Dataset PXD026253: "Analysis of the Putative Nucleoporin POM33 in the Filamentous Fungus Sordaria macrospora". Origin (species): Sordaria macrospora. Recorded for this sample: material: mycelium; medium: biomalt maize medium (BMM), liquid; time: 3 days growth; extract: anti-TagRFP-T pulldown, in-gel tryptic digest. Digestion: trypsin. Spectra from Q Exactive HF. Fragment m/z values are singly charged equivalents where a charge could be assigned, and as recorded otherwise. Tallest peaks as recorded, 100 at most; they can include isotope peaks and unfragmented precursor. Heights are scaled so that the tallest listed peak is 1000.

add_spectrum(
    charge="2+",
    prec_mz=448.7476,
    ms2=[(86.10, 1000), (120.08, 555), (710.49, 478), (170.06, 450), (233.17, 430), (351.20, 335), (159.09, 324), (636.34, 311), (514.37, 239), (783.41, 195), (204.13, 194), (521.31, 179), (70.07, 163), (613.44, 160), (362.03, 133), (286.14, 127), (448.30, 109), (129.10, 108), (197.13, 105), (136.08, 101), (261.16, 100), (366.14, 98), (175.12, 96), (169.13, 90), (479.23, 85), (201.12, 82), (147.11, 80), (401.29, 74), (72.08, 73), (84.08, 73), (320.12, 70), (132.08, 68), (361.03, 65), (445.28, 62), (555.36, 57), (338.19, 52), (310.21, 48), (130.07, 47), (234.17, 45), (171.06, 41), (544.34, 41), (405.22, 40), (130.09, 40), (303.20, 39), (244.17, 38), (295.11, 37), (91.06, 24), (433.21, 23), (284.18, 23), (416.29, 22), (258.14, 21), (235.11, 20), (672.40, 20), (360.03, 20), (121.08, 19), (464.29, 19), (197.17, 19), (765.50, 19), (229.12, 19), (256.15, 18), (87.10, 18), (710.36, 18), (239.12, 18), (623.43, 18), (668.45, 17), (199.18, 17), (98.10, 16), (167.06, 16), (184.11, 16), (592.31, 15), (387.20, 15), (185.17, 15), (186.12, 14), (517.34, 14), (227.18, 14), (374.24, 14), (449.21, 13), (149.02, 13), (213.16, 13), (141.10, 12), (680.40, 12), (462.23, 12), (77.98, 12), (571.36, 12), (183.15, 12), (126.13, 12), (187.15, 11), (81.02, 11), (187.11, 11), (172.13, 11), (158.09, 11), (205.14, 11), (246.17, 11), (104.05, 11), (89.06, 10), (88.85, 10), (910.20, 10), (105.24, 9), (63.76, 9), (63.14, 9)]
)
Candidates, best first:
1) LFDGLFGK: near certain
Mods: none
Formula: C44H65N9O11
Monoisotopic mass: 895.4804 Da
Intensity explained: 49%
Backbone bonds with an ion: 7 of 7
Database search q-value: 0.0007
Protein's organism: Sordaria macrospora
Stretches of unproven order: none
Ions assigned: 86.10 immonium L/I, 120.08 immonium F, 233.17 a(2), 351.20 y(3), 636.34 y(6), 783.41 y(7), 204.13 y(2), 521.31 y(5), 286.14 int DGL, 129.10 y(1)-H2O, 261.16 b(2), 147.11 y(1), 84.08 immonium K-NH3, 320.12 int FDG, 234.17 a(2) M+1, 405.22 a(4), 130.09 y(1)-NH3, 433.21 b(4), 121.08 immonium F M+1, 464.29 y(4), 87.10 immonium L/I M+1, 186.12 y(2)-H2O, 187.11 y(2)-NH3, 205.14 y(2) M+1